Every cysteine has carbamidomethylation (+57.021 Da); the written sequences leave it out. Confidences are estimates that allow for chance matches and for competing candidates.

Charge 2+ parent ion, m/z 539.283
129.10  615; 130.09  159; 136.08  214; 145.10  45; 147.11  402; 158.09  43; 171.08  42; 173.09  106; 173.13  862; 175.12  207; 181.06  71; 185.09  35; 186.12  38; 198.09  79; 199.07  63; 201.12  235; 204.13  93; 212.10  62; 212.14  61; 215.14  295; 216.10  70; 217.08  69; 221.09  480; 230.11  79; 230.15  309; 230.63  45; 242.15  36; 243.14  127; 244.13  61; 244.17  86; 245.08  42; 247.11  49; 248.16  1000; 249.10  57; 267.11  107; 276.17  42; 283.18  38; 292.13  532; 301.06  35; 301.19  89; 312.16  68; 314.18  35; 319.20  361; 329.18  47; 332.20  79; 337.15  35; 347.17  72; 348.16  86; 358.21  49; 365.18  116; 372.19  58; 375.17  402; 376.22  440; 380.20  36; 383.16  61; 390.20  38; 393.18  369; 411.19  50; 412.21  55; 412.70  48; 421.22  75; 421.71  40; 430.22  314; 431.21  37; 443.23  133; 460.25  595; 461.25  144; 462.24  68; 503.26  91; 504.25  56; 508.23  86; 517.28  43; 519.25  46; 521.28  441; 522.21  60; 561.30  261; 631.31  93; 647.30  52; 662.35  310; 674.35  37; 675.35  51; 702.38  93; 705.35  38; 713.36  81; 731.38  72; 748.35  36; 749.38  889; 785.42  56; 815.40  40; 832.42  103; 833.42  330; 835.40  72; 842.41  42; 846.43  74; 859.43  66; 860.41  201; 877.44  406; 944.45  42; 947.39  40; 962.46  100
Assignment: SLQSTTPSTR
Chance of being right: 99%
Lower-ranked matches: n/a
Modifications: none; Molecular formula: C43H76N14O18; Matched intensity: 31%; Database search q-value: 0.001; Observed mass: 1076.551 Da; Specificity: one end was not made by the enzyme; Stretches of unproven order: S1-L2, P7-S8
Peaks accounted for:
158.09	y_1-NH3
173.13	a_2
175.12	y_1
201.12	b_2
276.17	y_2
301.19	a_3
312.16	b_3-NH3
329.18	b_3
430.22	y_8-H2O++
443.23	y_4-NH3
460.25	y_4
561.30	y_5
662.35	y_6
731.38	y_7-H2O
749.38	y_7
859.43	y_8-H2O
860.41	y_8-NH3
877.44	y_8

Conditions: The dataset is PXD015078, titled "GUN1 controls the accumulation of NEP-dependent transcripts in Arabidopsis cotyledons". Biological source: Arabidopsis thaliana. Conditions of this sample: strain: Col-0; genotype: wild type; material: seedlings (cotyledons); treatment: lincomycin; time: 6 days after sowing; extract: soluble protein fraction. The proteins underwent trypsin digestion. The mass spectrometer used for acquisition was Q Exactive.